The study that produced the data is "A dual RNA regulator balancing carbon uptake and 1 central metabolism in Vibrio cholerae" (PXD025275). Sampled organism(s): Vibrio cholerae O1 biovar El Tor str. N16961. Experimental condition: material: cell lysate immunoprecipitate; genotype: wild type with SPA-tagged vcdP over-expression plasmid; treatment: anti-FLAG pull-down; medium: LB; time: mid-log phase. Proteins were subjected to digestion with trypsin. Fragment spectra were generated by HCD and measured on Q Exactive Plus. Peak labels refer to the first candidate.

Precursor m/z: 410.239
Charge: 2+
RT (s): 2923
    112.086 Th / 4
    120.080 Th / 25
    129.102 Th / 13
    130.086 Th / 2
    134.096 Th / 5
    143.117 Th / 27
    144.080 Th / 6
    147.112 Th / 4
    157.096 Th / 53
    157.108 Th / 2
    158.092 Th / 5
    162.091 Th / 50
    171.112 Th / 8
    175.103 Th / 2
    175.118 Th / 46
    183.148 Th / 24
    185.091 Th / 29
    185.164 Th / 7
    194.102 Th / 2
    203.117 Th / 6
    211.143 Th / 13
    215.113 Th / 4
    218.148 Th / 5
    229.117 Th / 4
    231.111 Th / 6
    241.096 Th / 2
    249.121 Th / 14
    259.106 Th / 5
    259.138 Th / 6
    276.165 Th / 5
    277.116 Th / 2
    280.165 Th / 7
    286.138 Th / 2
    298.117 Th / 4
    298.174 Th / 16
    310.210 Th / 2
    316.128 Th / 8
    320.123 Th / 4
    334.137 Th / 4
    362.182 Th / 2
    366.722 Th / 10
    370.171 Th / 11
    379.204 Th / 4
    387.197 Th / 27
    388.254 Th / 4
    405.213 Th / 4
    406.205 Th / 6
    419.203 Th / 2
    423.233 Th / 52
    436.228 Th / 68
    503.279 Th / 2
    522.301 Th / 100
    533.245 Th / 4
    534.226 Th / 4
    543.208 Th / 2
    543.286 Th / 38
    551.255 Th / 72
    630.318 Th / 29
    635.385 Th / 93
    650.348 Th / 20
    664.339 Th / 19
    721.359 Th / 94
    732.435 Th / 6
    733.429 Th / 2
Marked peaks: 175.12 [y1], 276.17 [y2], 423.23 [y3], 522.30 [y4], 635.39 [y5], 732.44 [y6], 366.72 [y6++], 185.09 [b2], 298.17 [b3], 157.11 [y1-H2O], 158.09 [y1-NH3], 259.14 [y2-NH3], 406.21 [y3-NH3], 280.17 [b3-H2O], 157.10 [a2], 183.15 [int. PL-CO], 211.14 [int. PL], 231.11 [int. FT-H2O], 249.12 [int. FT], 310.21 [int. PLV], 112.09 [Imm-R-NH3], 120.08 [Imm-F]
Proposed sequence: SPLVFTR 99%
Mods: none
Chemical formula: C38H62N10O10
Matched intensity: 47%
Bond coverage: 6 of 6
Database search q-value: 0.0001
Source protein: Transcriptional regulator, LysR family (VC_0732, Q9KTZ8)
Position in protein: 59-65
Taxon: Vibrio cholerae